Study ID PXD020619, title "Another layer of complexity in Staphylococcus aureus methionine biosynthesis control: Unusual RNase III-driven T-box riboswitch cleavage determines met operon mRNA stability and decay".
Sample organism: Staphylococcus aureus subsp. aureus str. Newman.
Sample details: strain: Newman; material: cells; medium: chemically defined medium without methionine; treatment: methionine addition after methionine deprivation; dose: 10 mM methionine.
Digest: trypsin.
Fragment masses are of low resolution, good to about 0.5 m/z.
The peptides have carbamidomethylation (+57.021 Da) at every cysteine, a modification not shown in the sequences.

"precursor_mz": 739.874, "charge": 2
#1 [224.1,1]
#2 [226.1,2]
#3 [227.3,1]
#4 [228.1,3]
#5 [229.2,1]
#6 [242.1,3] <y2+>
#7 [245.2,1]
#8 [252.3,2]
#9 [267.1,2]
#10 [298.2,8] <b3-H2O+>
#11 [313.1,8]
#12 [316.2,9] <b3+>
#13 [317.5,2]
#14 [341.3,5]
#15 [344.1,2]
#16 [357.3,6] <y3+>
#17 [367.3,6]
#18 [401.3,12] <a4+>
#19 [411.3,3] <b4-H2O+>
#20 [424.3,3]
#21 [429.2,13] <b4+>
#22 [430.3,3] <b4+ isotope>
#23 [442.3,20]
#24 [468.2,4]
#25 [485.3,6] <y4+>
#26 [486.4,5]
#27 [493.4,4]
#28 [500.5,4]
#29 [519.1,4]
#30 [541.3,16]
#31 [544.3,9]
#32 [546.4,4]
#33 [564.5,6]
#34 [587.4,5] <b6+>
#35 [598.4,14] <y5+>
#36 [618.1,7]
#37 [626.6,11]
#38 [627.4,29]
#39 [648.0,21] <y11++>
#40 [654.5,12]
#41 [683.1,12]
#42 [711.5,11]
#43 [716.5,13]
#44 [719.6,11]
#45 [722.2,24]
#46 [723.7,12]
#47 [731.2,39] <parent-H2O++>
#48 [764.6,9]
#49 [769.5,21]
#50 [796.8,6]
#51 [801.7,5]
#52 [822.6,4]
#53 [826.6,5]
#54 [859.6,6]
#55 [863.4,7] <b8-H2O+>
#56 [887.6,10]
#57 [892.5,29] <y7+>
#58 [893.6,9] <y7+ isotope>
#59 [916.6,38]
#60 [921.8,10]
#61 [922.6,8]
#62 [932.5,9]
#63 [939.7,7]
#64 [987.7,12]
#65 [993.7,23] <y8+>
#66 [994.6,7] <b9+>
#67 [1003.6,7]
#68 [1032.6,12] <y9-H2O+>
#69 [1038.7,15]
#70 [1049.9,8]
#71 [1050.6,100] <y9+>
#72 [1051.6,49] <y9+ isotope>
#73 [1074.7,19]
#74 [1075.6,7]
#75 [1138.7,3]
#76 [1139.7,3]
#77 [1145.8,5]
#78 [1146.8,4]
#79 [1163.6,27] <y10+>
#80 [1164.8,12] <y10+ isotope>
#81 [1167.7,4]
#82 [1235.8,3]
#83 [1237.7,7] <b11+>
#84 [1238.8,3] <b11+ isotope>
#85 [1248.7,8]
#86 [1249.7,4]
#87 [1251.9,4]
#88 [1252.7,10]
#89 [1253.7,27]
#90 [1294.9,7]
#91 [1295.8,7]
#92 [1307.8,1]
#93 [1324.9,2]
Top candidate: SPMIGTFFLQDSK(+8) (prob. 99%)
Modifications: a heavy SILAC label on K13
Molecular formula: C61[13C]6H103N13[15N]2O20S
Theoretical neutral mass: 1477.7367 Da
Matched intensity: 43%
Backbone bonds with an ion: 9 of 12
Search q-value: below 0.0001
Observed mass: 1477.733 Da